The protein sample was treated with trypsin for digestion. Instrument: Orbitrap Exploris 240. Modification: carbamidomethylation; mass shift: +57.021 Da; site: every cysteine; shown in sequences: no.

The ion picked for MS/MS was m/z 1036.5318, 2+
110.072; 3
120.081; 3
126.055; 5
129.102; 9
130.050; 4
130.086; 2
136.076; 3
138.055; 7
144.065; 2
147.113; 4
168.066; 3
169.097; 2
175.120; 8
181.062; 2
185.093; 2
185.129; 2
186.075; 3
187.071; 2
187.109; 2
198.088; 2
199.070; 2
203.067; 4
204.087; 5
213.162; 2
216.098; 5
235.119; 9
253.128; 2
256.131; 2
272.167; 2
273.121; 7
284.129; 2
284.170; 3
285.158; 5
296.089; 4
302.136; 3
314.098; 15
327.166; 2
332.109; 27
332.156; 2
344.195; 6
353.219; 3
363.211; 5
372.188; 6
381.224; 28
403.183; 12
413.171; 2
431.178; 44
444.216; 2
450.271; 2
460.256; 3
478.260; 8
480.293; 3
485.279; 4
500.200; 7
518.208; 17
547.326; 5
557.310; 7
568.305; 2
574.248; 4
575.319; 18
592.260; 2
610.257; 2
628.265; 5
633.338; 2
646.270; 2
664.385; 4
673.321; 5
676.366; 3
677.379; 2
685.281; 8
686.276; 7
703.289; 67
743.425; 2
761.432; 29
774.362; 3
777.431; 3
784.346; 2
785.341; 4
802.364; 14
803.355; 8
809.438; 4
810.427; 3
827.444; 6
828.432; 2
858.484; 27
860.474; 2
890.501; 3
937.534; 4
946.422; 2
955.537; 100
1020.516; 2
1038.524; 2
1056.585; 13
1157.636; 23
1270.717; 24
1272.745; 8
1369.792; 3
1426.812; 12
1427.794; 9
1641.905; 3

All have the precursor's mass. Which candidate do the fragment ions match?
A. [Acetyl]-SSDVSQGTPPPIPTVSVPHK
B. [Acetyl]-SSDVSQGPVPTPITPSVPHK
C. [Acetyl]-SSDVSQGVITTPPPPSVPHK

C, [Acetyl]-SSDVSQGVITTPPPPSVPHK. Ion types: b and y; matched: 13 for A, 15 for B and 21 for C.

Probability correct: 0.99
Peaks accounted for: [(110.07, "imm H"), (129.10, "y1-H2O"), (130.05, "b1"), (130.09, "y1-NH3"), (147.11, "y1"), (169.10, "internal-VS-H2O"), (185.09, "internal-PS"), (187.11, "internal-VS"), (198.09, "internal-SQ-H2O"), (199.07, "b2-H2O"), (203.07, "internal-SD"), (213.16, "internal-VI"), (216.10, "internal-SQ"), (235.12, "internal-PH"), (273.12, "internal-SQG"), (284.17, "y2"), (285.16, "internal-QGV"), (302.14, "internal-SDV"), (314.10, "b3-H2O"), (332.11, "b3"), (372.19, "internal-VSQG"), (381.22, "y3"), (403.18, "a4"), (413.17, "b4-H2O"), (431.18, "b4"), (480.29, "y4"), (500.20, "b5-H2O"), (518.21, "b5"), (575.32, "internal-PPPPSV"), (628.27, "b6-H2O"), (646.27, "b6"), (664.39, "y6"), (685.28, "b7-H2O"), (703.29, "b7"), (743.43, "y7-H2O"), (761.43, "y7"), (774.36, "a8"), (784.35, "b8-H2O"), (802.36, "b8"), (858.48, "y8"), (937.53, "y9-H2O"), (955.54, "y9"), (1056.59, "y10"), (1157.64, "y11"), (1270.72, "y12"), (1369.79, "y13"), (1426.81, "y14"), (1641.91, "y16")]